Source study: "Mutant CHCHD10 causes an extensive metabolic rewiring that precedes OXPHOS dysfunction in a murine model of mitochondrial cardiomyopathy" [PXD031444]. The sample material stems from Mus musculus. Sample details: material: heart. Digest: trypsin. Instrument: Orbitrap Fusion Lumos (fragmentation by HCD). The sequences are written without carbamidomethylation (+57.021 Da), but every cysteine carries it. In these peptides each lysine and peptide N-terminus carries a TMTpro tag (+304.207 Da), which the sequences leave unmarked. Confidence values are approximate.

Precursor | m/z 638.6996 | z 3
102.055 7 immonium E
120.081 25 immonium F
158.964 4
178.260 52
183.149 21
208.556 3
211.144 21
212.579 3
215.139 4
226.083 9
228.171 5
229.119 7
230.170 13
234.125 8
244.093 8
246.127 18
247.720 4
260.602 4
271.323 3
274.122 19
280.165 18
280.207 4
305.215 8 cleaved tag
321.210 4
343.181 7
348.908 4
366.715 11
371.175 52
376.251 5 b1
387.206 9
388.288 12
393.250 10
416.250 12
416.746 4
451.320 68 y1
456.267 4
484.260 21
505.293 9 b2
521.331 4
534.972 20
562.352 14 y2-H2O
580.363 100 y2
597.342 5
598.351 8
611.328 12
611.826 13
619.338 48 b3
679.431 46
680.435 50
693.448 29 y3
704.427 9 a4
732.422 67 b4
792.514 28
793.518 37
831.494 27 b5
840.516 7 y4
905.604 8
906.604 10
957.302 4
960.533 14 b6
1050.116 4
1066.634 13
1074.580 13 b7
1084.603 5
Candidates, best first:
  AENLVENFLEK [99%]
PTMs: only the fixed ones
Chemical formula: C74[13C]14H142N16[15N]4O26
Calculated monoisotopic mass: 1913.0755 Da
Share of listed intensity explained: 41%
Species: Mus musculus
Order not fixed by the main ion series: none